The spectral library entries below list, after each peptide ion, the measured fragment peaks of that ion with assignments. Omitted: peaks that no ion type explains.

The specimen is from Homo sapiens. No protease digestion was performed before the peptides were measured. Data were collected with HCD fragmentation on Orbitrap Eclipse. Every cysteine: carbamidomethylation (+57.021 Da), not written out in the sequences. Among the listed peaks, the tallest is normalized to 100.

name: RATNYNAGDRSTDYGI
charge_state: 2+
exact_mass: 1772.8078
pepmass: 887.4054
Peak	mz	Int.	annotation
1	132.1013	3	y1
2	136.0744	28	imm Y
3	189.1210	4	y2
4	211.1179	9	b2-NH3
5	221.0921	3	YG internal
6	251.1028	6	DY-CO internal
7	279.0985	3	DY internal
8	329.1876	4	b3
9	352.1893	4	y3
10	426.2091	5	b4-NH3
11	560.2682	9	b10++
12	589.2678	3	b5-NH3
13	606.2990	11	b5
14	654.3124	5	b12++
15	692.3439	5	a6
16	703.3105	30	b6-NH3
17	711.8243	100	b13++
18	720.3436	12	b6
19	763.3893	8	a7
20	774.3489	5	b7-NH3
21	791.3757	8	b7
22	793.3561	6	b14++
23	794.3813	4	y7-NH3
24	800.3425	4	y15-H2O++
25	811.3971	26	y7
26	820.4060	3	a8
27	821.8651	7	b15++
28	848.3929	9	b8
29	878.4184	13	parent-H2O++
30	878.9017	65	parent-NH3++
31	945.4109	4	b9-H2O
32	946.3973	12	b9-NH3
33	963.4239	46	b9
34	1054.4803	4	y10
35	1102.5140	5	b10-NH3
36	1168.5221	4	y11
37	1290.5808	4	b12-NH3
38	1331.5990	4	y12
39	1405.6014	13	b13-NH3
40	1445.6147	3	y13
41	1546.6761	4	y14
//
ID confidence: 99%

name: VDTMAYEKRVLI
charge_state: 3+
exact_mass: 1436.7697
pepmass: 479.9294
Peak	mz	Int.	annotation
1	132.1011	12	y1
2	136.0746	25	imm Y
3	187.1063	23	a2
4	215.0997	21	b2
5	419.1564	11	DTMA internal
6	496.2961	20	y8++
7	561.8145	19	y9++
8	612.3424	62	y10++
9	628.4581	32	y5
10	660.8554	26	y11-H2O++
11	669.8609	100	y11++
12	757.4916	23	y6
13	920.5577	46	y7
14	991.5804	62	y8
//
ID confidence: 99%

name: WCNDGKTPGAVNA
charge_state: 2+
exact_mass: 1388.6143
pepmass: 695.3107
Peak	mz	Int.	annotation
1	133.0423	7	imm C(cam)
2	159.0902	100	imm W
3	186.0868	8	y2-H2O
4	187.0715	31	y2-NH3
5	204.1001	36	y2
6	226.1173	31	PGA internal
7	286.1355	4	y3-NH3
8	303.1680	8	y3
9	319.1208	18	a2
10	325.1851	21	PGAV internal
11	347.1164	30	b2
12	390.1075	6	CND internal
13	439.2334	8	PGAVN internal
14	444.1353	5	b3-NH3
15	480.2128	5	b8++
16	511.2572	5	y6-NH3
17	528.2786	50	y6
18	544.2340	7	b10++
19	559.1655	8	b4-NH3
20	584.7675	7	b11-H2O++
21	629.3210	7	y7
22	761.3073	6	b6
23	845.3316	11	b7-NH3
24	862.3511	22	b7
25	929.4539	7	y10
26	1026.4829	8	y11-NH3
27	1043.5001	30	y11
28	1069.4399	6	b10-H2O
29	1070.4252	11	b10-NH3
30	1087.4681	17	b10
31	1186.5205	18	b11
//
ID confidence: 99%

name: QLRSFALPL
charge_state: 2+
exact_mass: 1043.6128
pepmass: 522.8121
Peak	mz	Int.	annotation
1	214.1534	1	a2
2	229.1537	100	y2
3	342.2361	2	y3
4	352.1954	1	b6++
5	398.2522	1	b3
6	513.7993	2	parent-H2O++
7	632.3476	2	b5
8	675.3903	9	a6
9	686.3611	2	b6-NH3
10	703.3866	22	b6
11	788.4752	37	a7
12	798.4630	3	b7-H2O
13	799.4457	5	b7-NH3
14	816.4684	85	b7
//
ID confidence: 99%

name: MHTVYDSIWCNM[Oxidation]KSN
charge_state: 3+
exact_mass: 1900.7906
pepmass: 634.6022
Peak	mz	Int.	annotation
1	133.0601	12	y1
2	136.0751	9	imm Y
3	159.0910	100	imm W
4	203.0655	6	y2-NH3
5	220.0927	8	y2
6	269.1082	42	b2
7	348.1875	15	y3
8	352.1476	12	b3-H2O
9	370.1582	24	b3
10	385.1579	8	y6++
11	390.1849	6	NM[Oxidation]K internal
12	417.6819	5	b7++
13	422.1186	7	CNM[Oxidation] internal
14	451.2178	20	b4-H2O
15	469.2192	15	b4
16	469.6846	16	y7-NH3++
17	477.2248	6	y4-H2O
18	478.2016	25	y4-NH3
19	495.2331	11	y4
20	545.2726	5	y5-CH4SO
21	609.2789	23	y5
22	632.2982	12	b5
23	747.3273	19	b6
24	752.2842	12	y6-NH3
25	769.3129	40	b12-NH3++
26	806.3586	5	a7
27	816.3504	46	b7-H2O
28	834.3622	44	b7
29	929.4393	42	b8-H2O
30	938.3688	8	y7-NH3
31	947.4492	30	b8
32	955.3992	38	y7
//
ID confidence: 99%